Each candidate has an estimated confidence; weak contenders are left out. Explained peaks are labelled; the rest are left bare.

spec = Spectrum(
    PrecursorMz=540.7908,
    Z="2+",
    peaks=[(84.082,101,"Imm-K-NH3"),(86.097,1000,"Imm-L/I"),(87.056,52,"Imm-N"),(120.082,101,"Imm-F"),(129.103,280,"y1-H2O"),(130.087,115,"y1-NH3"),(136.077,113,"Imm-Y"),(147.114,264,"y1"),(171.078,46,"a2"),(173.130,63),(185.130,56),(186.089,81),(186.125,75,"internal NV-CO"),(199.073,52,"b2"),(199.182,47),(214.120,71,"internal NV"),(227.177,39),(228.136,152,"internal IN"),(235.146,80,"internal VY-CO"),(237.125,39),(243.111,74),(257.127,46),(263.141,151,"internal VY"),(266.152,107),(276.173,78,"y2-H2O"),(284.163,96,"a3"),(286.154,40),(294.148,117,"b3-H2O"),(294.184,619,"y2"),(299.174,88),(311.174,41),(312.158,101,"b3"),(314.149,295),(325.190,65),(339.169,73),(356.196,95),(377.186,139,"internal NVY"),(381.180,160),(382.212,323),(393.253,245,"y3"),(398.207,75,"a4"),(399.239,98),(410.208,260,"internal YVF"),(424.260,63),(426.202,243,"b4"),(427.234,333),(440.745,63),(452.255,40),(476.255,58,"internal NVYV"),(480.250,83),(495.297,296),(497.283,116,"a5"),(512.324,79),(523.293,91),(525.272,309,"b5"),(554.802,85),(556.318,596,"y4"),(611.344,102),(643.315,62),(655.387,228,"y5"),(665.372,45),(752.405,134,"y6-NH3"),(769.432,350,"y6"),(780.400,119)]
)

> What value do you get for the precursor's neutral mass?
The m/z less the proton mass (1.00728), all multiplied by 2, is 1079.567 Da.

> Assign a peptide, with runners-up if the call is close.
{"[-18.0106]-ESINVYVFK": "99%"}

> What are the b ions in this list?
b2, b3, b4 and b5.